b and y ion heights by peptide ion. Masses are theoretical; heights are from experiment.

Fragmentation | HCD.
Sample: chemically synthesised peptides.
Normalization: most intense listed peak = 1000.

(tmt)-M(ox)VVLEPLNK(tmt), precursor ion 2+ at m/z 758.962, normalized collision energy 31
<pre>
376.276 200 "y1"
377.206 190 "b1"
476.274 140 "b2"
490.319 160 "y2"
575.342 150 "b3"
603.403 40 "y3"
688.427 110 "b4"
700.456 1000 "y4"
817.469 220 "b5"
829.498 250 "y5"
942.582 290 "y6"
1027.606 20 "b7"
1041.651 200 "y7"
1140.719 140 "y8"
</pre>

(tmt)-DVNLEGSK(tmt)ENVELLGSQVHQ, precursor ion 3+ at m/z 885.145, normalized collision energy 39
<pre>
147.076 330 "y1"
284.135 1000 "y2"
345.197 710 "b1"
383.204 80 "y3"
444.266 180 "b2"
558.308 410 "b3"
598.294 10 "y5"
651.377 140 "b8++"
655.316 40 "y6"
671.393 220 "b4"
715.898 180 "b9++"
768.400 10 "y7"
772.920 470 "b10++"
800.435 220 "b5"
822.454 240 "b11++"
857.457 70 "b6"
881.484 10 "y8"
886.975 870 "b12++"
927.500 20 "y15++"
943.517 370 "b13++"
944.489 100 "b7"
1000.059 110 "b14++"
1028.570 80 "b15++"
1072.086 50 "b16++"
1136.115 50 "b17++"
1185.650 10 "b18++"
1301.747 10 "b8"
1544.832 10 "b10"
</pre>

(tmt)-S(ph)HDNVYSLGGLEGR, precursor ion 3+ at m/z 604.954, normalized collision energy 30
<pre>
175.119 50 "y1"
232.140 100 "y2"
267.617 10 "b2++"
325.131 70 "b3++"
351.201 20 "y7++"
361.183 40 "y3"
382.152 1000 "b4++"
431.687 730 "b5++"
474.267 30 "y4"
476.248 10 "y9++"
513.218 80 "b6++"
531.289 160 "y5"
534.227 20 "b2"
556.734 80 "b7++"
588.310 600 "y6"
641.787 10 "b9++"
649.254 40 "b3"
701.394 190 "y7"
763.297 50 "b4"
788.426 400 "y8"
862.366 80 "b5"
951.489 220 "y9"
1025.429 10 "b6"
1050.558 20 "y10"
</pre>

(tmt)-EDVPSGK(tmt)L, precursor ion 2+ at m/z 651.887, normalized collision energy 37
<pre>
359.213 140 "b1"
365.737 10 "y5++"
474.240 1000 "b2"
489.360 40 "y2"
546.381 70 "y3"
573.308 420 "b3"
586.340 110 "b7++"
633.413 60 "y4"
670.361 20 "b4"
730.466 630 "y5"
757.393 30 "b5"
814.414 20 "b6"
829.534 230 "y6"
944.561 60 "y7"
</pre>